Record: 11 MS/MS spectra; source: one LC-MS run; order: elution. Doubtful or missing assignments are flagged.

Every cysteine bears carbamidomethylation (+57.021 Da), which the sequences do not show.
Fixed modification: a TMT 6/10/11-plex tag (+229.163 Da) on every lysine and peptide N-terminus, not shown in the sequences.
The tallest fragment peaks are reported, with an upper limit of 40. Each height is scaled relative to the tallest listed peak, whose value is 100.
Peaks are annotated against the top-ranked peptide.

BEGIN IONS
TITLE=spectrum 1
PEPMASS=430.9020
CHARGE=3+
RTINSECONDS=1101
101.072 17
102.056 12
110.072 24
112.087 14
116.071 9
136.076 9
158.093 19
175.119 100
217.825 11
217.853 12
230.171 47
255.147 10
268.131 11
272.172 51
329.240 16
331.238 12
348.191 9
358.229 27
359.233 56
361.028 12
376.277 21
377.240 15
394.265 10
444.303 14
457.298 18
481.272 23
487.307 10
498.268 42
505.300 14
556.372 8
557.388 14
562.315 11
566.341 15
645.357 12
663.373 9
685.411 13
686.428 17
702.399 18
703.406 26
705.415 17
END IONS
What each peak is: y1 at 175.119, y2 at 272.172, y4 at 498.268, b1 at 377.240, b2 at 505.300, b3 at 562.315, b4 at 663.373, y1-NH3 at 158.093, y2-NH3 at 255.147, b4-H2O at 645.357, imm. Q at 101.072, imm. E at 102.056, imm. R-NH3 at 112.087, cleaved tag at 230.171
Possible identities:
- FQGTQPEPR as its M+2 isotope (99%)
Matched intensity: 46%
Cleavages seen: 7 of 8
Protein: 3-mercaptopyruvate sulfurtransferase (Mpst, P97532)
Species: Rattus norvegicus

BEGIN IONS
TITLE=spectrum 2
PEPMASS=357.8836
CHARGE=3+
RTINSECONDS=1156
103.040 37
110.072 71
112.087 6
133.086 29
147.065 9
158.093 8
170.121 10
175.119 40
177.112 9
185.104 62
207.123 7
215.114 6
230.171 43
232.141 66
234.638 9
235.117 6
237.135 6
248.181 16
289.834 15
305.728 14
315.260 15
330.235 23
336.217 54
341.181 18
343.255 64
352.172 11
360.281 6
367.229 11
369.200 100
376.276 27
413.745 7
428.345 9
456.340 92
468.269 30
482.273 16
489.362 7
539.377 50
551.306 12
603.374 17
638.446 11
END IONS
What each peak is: y1 at 175.119, y2 at 232.141, y3 at 369.200, y3++ at 185.104, y4 at 468.269, y4++ at 234.638, b1 at 343.255, b2 at 456.340, b3 at 603.374, y1-NH3 at 158.093, y2-NH3 at 215.114, y3-NH3 at 352.172, y5-CH4SO at 551.306, b3-CH4SO at 539.377, b4-CH4SO at 638.446, a1 at 315.260, a2 at 428.345, p-CH4SO+++ at 336.217, internal VH at 237.135, imm. H at 110.072, imm. R-NH3 at 112.087, cleaved tag at 230.171
Possible identities:
- LLM[+15.9949]VHGR as its M+1 isotope (99%)
Matched intensity: 75%
Cleavages seen: 6 of 6

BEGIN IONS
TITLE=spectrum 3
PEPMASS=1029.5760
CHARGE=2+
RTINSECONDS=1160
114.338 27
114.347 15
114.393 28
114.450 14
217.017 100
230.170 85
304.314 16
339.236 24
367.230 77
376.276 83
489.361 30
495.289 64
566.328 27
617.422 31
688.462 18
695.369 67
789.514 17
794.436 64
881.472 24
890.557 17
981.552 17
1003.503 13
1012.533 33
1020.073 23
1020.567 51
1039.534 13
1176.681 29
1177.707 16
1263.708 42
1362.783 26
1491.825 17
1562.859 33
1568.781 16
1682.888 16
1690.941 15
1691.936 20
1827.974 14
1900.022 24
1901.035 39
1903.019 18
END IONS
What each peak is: y1 at 376.276, y2 at 489.361, y3 at 617.422, y4 at 688.462, y5 at 789.514, y6 at 890.557, y9 at 1176.681, y10 at 1263.708, y11 at 1362.783, y12 at 1491.825, y13 at 1562.859, y14 at 1690.941, b1 at 367.230, b2 at 495.289, b3 at 566.328, b4 at 695.369, b5 at 794.436, b6 at 881.472, b8 at 1039.534, b13 at 1568.781, a1 at 339.236, p-H2O++ at 1020.073, p-NH3++ at 1020.567, cleaved tag at 230.170, y14 isotope at 1691.936
Possible identities:
- HQAEVSGTQTTAQLK as its M+1 isotope (99%)
Matched intensity: 70%
Cleavages seen: 13 of 14

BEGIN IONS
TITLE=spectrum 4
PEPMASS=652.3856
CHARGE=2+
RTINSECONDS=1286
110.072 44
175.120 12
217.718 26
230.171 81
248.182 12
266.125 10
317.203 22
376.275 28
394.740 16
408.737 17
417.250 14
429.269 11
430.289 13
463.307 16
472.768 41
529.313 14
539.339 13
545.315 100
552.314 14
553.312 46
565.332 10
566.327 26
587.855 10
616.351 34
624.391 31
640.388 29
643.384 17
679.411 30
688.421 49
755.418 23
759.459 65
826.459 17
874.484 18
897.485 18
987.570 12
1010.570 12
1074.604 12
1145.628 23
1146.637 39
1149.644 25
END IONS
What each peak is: y1 at 376.275, y2 at 463.307, y4 at 688.421, y5 at 759.459, y6 at 874.484, y7 at 987.570, b1 at 317.203, b2 at 430.289, b3 at 545.315, b4 at 616.351, p-H2O++ at 643.384, cleaved tag at 230.171
Possible identities:
- SIDAPQSK (99%)
Matched intensity: 43%
Cleavages seen: 6 of 7
Protein: 2,4-dienoyl-CoA reductase [(3E)-enoyl-CoA-producing], mitochondrial (Decr1, Q64591)
Species: Rattus norvegicus

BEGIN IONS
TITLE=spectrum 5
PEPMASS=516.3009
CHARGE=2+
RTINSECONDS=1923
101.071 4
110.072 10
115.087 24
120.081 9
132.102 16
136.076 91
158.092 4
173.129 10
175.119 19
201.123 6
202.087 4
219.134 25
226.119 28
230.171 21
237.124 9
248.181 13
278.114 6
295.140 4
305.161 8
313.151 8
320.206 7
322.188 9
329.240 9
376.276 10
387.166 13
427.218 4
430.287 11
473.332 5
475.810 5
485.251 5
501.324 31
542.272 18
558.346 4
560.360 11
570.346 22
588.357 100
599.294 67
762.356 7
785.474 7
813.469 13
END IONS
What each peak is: y1 at 132.102, y2 at 219.134, b1 at 329.240, b2 at 430.287, b3 at 501.324, b4 at 588.357, b6 at 813.469, y2-H2O at 201.123, y4-NH3 at 427.218, b4-H2O at 570.346, a3 at 473.332, a4 at 560.360, a6 at 785.474, internal SPQ-H2O at 295.140, internal SPQ at 313.151, imm. Q at 101.071, cleaved tag at 230.171
Possible identities:
- VTASPQSL (99%)
Matched intensity: 44%
Cleavages seen: 6 of 7

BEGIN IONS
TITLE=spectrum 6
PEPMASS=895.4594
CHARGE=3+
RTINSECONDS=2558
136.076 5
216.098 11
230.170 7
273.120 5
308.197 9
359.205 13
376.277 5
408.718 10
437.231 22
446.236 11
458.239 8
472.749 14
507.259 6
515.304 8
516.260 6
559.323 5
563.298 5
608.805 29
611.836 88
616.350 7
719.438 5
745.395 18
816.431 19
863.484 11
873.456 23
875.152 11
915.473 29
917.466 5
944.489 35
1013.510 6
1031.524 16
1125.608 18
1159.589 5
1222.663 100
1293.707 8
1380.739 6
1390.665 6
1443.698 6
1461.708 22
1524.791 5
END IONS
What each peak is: y3 at 359.205, y4 at 446.236, y5 at 559.323, y8 at 915.473, y8++ at 458.239, y10 at 1125.608, y11 at 1222.663, y11++ at 611.836, y12 at 1293.707, y13 at 1380.739, y15 at 1524.791, b3 at 515.304, b4 at 616.350, b5 at 745.395, b6 at 816.431, b7 at 873.456, b8 at 944.489, b9 at 1031.524, b10 at 1159.589, b13 at 1390.665, b14 at 1461.708, b9-H2O at 1013.510, b14-H2O at 1443.698, internal SQ at 216.098, internal SQG at 273.120, internal PPL at 308.197, cleaved tag at 230.170
Possible identities:
- EGVTEAGASQGSSAPPLPCVLSPSR as its M+1 isotope (99%)
Matched intensity: 79%
Cleavages seen: 16 of 24
Protein: Arfaptin-1 (Arfip1, Q9JHU5)
Species: Rattus norvegicus

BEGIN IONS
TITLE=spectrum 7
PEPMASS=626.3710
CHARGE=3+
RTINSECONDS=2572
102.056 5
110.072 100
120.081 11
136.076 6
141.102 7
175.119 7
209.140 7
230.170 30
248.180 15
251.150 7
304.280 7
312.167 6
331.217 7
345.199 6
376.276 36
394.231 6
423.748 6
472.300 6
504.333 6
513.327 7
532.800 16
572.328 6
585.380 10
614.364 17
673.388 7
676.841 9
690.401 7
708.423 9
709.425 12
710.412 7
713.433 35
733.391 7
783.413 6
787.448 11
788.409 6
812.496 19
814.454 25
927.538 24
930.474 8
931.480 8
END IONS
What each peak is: y1 at 175.119, y6 at 614.364, y7 at 713.433, y8 at 812.496, b1 at 331.217, b4 at 572.328, b6 at 814.454, b7 at 927.538, b8++ at 532.800, y3-NH3 at 312.167, b11-H2O++ at 673.388, internal LH at 251.150, imm. E at 102.056, imm. H at 110.072, cleaved tag at 230.170
Possible identities:
- TPSGLELHVVTALPGR as its M+1 isotope (99%)
Matched intensity: 58%
Cleavages seen: 8 of 15
Protein: Glutathione reductase (Gsr, A0A8I6A0A3)
Species: Rattus norvegicus

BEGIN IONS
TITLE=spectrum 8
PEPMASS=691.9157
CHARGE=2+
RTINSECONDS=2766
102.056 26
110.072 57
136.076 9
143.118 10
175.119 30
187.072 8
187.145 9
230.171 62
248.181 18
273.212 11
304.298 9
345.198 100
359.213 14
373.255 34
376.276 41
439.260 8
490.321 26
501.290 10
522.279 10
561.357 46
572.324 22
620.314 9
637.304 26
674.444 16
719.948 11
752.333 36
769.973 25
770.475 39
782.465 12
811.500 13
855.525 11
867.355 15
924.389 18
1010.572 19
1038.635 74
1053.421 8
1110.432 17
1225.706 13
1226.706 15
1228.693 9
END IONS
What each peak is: y1 at 175.119, y3 at 373.255, y7 at 811.500, y10 at 1038.635, b1 at 345.198, b3 at 501.290, b4 at 572.324, b6 at 782.465, b8 at 1010.572, cleaved tag at 230.171
Possible identities:
- N[+0.9840]GVAPIIDVVR (99%)
Matched intensity: 40%
Cleavages seen: 6 of 10

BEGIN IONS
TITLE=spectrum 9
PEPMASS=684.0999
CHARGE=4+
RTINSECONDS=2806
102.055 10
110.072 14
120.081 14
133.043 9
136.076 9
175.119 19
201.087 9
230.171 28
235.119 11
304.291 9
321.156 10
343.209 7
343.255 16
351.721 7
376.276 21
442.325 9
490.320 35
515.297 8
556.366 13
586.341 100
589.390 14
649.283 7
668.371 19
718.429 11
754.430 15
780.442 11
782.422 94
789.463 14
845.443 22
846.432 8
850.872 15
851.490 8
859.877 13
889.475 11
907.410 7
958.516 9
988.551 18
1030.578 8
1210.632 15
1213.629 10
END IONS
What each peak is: y1 at 376.276, y2 at 490.320, y3 at 589.390, y4 at 718.429, y5 at 789.463, b4 at 649.283, b15++ at 859.877, b15-H2O++ at 850.872, b16-H2O++ at 907.410, imm. E at 102.055, imm. H at 110.072, imm. F at 120.081, imm. C(cam) at 133.043, cleaved tag at 230.171
Possible identities:
- CSGN[+0.9840]GGGDVHQGFQSLLAEVNK (85%)
Matched intensity: 31%
Cleavages seen: 7 of 21
Protein: Serpin B6 (Serpinb6a, A0ABK0LM84)
Species: Rattus norvegicus

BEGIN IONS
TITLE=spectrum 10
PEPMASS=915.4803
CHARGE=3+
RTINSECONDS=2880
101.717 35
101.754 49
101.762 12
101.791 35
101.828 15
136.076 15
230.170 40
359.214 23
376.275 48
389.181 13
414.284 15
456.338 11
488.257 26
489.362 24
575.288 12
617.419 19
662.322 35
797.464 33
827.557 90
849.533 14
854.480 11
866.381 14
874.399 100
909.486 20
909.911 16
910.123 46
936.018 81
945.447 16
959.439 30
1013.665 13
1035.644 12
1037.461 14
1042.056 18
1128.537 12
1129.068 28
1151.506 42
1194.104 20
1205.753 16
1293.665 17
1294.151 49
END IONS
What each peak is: no assignments
Possible identities: no confident match

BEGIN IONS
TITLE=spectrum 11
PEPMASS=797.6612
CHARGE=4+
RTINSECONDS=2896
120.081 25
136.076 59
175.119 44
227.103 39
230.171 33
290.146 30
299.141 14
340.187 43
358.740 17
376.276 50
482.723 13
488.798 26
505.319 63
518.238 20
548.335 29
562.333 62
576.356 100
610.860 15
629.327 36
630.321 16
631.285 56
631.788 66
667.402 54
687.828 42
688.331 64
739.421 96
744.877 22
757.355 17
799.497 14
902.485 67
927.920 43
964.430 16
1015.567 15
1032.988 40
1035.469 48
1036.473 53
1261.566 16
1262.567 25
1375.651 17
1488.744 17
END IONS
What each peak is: y1 at 175.119, y2 at 290.146, y5 at 629.327, y15++ at 927.920, y17++ at 1032.988, b2++ at 358.740, b4++ at 488.798, b5++ at 562.333, b6++ at 610.860, b7++ at 667.402, internal IPE at 340.187, imm. F at 120.081, imm. Y at 136.076, cleaved tag at 230.171
Possible identities:
- EKPYFPIPEDCTFIQNVPLEDR plus a sodium ion in place of a proton (+21.982 Da), site not determined (40%)

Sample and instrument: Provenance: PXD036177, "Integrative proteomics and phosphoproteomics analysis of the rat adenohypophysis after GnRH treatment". Origin (species): Rattus norvegicus. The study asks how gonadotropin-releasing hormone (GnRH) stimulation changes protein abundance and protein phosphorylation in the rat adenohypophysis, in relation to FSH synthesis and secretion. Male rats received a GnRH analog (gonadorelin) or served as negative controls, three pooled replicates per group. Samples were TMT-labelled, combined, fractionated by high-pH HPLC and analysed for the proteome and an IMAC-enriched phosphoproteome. Sample conditions: material: adenohypophysis; multiplexed conditions: negative control and GnRH (gonadorelin) treated. The digesting enzyme was trypsin. Mass spectrometer Q Exactive HF, fragmentation HCD.